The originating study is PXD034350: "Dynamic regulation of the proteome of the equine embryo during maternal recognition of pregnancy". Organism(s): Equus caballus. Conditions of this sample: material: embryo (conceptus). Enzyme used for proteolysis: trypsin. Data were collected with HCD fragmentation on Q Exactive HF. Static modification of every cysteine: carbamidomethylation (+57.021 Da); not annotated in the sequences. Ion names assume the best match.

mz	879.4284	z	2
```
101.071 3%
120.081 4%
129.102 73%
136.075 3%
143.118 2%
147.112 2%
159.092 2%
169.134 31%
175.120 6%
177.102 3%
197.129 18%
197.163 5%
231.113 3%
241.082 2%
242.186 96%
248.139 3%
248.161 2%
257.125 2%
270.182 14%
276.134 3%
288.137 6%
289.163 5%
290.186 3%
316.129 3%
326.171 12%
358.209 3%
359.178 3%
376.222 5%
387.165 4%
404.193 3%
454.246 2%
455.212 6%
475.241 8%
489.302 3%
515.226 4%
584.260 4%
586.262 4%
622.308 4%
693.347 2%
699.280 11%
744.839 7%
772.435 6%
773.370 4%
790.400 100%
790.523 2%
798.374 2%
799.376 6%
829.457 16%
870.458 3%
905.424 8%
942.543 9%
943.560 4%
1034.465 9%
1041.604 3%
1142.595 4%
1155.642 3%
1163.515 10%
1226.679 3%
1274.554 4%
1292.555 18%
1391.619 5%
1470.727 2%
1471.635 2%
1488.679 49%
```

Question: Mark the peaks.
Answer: 175.120 [y1], 289.163 [y2], 475.241 [y3], 622.308 [y4], 693.347 [y5], 790.400 [y6], 905.424 [y7], 1034.465 [y8], 1163.515 [y9], 1292.555 [y10], 1391.619 [y11], 1488.679 [y12], 744.839 [y12++], 270.182 [b3], 773.370 [y6-NH3], 1274.554 [y10-H2O], 1471.635 [y12-NH3], 129.102 [a2], 242.186 [a3], 169.134 [internal PV-CO], 197.129 [internal PV], 326.171 [internal PVE], 455.212 [internal PVEE], 584.260 [internal PVEEE], 699.280 [internal PVEEED], 120.081 [imm. F], 159.092 [imm. W]

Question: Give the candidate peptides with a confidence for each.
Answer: GVIPVEEEDPAFWNR
ID confidence: 99%